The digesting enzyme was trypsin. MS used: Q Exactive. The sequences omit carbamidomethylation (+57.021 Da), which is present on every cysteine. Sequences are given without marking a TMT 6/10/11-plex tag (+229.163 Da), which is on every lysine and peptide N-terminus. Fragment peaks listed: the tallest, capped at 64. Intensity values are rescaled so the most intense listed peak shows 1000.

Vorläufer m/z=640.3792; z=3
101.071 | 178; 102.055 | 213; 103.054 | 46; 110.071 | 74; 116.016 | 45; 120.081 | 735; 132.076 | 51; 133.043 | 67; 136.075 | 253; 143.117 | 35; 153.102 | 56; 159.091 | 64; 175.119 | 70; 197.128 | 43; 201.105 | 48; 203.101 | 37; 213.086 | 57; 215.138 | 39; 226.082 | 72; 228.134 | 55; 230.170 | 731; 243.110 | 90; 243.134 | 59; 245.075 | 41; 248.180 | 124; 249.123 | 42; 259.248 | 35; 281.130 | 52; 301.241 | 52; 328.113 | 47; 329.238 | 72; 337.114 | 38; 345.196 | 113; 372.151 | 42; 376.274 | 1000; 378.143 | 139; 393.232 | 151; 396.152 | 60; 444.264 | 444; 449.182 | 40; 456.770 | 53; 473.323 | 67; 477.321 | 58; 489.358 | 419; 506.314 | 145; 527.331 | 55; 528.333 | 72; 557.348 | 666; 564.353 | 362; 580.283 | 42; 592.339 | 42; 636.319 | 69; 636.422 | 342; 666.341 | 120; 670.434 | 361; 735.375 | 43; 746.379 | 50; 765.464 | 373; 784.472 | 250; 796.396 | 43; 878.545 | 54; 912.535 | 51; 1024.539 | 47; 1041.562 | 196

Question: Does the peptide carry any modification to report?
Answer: Negative.

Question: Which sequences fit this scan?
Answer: VDLLNQEIEFLK (0.99)

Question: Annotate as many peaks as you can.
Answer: y1 376.274, y2 489.358, y3 636.422, y4 765.464, y5 878.545, b1 329.238, b2 444.264, b3 557.348, b4 670.434, b5 784.472, b6 912.535, b7 1041.562, b7-NH3 1024.539, a1 301.241, int(EI-CO) 215.138, int(LN) 228.134, int(EI) 243.134, int(NQE) 372.151, Imm-Q 101.071, Imm-E 102.055, Imm-F 120.081, tag ion 230.170

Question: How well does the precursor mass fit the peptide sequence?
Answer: Theoretical m/z 640.3800; mass error -1.2 ppm.

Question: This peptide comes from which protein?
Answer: Keratin, type II cytoskeletal 2 epidermal (KRT2, P35908, Homo sapiens), residues 303 to 314.

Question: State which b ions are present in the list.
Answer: b1, b2, b3, b4, b5, b6 and b7.

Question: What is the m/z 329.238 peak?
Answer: The annotation at m/z 329.238 is b1, which stands for the first residue (V), charge 1+.